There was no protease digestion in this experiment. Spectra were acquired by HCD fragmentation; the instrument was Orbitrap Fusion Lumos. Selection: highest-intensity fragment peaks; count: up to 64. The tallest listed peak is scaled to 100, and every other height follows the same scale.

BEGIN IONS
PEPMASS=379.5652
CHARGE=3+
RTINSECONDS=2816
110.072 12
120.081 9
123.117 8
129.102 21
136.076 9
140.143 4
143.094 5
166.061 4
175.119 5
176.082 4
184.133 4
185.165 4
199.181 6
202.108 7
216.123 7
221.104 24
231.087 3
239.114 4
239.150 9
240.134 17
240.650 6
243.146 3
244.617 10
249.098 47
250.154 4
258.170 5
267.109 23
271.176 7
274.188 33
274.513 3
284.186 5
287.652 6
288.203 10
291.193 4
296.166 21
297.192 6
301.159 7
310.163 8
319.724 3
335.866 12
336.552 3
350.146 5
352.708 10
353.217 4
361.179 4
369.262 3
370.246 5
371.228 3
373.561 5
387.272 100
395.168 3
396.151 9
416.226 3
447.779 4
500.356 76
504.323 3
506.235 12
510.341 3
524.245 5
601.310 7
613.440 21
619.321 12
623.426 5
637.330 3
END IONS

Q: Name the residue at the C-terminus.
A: L/I, that is, leucine or isoleucine.

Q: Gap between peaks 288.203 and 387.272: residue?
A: The two peaks differ by 99.069; this matches valine (V), residue mass 99.068.

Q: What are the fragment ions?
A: 110.072 [imm(H)] | 271.176 [y2-NH3] | 288.203 [y2] | 310.163 [b5-H2O++] | 336.552 [y8+++] | 353.217 [int KEL-H2O] | 369.262 [y3-H2O] | 370.246 [y3-NH3] | 371.228 [int KEL] | 373.561 [parent-H2O+++] | 387.272 [y3] | 447.779 [y7++] | 500.356 [y4] | 504.323 [y8++] | 619.321 [b5-H2O] | 637.330 [b5]

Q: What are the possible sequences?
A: ELHKELVRL [confident, 98%]